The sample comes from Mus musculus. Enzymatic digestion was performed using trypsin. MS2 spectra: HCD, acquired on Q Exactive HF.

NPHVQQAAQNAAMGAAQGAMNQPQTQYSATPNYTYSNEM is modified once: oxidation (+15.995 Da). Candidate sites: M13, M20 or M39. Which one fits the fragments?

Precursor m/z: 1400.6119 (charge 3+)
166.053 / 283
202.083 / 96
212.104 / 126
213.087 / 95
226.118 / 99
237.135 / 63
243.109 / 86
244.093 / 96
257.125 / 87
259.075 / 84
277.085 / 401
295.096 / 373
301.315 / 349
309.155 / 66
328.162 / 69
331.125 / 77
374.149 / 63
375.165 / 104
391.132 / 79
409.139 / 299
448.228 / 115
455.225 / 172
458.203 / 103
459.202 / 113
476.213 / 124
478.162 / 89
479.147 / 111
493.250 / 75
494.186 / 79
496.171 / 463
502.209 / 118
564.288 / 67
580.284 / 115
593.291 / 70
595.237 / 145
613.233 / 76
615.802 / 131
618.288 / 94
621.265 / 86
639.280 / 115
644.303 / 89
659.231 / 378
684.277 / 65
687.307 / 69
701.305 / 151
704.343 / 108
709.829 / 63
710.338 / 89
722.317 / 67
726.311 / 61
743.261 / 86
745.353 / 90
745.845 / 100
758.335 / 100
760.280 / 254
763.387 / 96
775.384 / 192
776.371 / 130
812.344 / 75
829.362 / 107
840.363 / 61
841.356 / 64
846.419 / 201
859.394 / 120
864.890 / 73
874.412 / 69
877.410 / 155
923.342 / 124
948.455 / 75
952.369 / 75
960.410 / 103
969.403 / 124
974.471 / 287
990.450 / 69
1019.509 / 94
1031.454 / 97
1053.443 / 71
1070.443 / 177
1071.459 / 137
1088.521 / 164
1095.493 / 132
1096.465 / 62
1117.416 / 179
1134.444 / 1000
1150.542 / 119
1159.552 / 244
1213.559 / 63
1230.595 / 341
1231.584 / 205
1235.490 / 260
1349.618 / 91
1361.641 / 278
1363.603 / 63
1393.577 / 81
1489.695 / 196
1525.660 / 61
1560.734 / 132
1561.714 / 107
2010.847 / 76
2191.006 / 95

The assignment to M39 agrees with y4+ at 496.171, y5+ at 659.231 and y9+ at 1134.444, while the assignment to M20 does not. The observation of y4+ at 496.171, y5+ at 659.231 and y9+ at 1134.444 is consistent with M39 and inconsistent with M13. It sits on M39: NPHVQQAAQNAAMGAAQGAMNQPQTQYSATPNYTYSNEM(+15.99).

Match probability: 0.99
Annotated peaks: 166.053 (y1+) | 202.083 (int(SN)) | 212.104 (b2+) | 226.118 (int(QP)) | 237.135 (int(HV)) | 243.109 (int(QN)) | 244.093 (int(NE)) | 257.125 (int(QQ)) | 277.085 (y2-H2O+) | 295.096 (y2+) | 328.162 (int(QQA)) | 331.125 (int(SNE)) | 374.149 (int(MNQ)) | 375.165 (int(PNY)) | 391.132 (y3-H2O+) | 409.139 (y3+) | 448.228 (b4+) | 455.225 (int(QPQT)) | 476.213 (int(TPNY)) | 478.162 (y4-H2O+) | 479.147 (y4-NH3+) | 493.250 (int(HVQQ)) | 494.186 (int(YSNE)) | 496.171 (y4+) | 580.284 (b11++) | 595.237 (y5-CH4SO+) | 615.802 (b12++) | 618.288 (int(PQTQY)) | 639.280 (int(PNYTY)) | 659.231 (y5+) | 704.343 (b6+) | 709.829 (b14++) | 726.311 (int(PNYTYS)) | 743.261 (y6-NH3+) | 745.353 (b15++) | 760.280 (y6+) | 775.384 (b7+) | 846.419 (b8+) | 864.890 (b18-NH3++) | 923.342 (y7+) | 974.471 (b9+) | 1031.454 (b21++) | 1070.443 (y9-CH4SO+) | 1088.521 (b10+) | 1095.493 (b22++) | 1117.416 (y9-NH3+) | 1134.444 (y9+) | 1159.552 (b11+) | 1213.559 (b12-NH3+) | 1230.595 (b12+) | 1235.490 (y10+) | 1361.641 (b13+) | 1393.577 (y12+) | 1489.695 (b15+) | 1560.734 (b16+) | 2010.847 (y17+)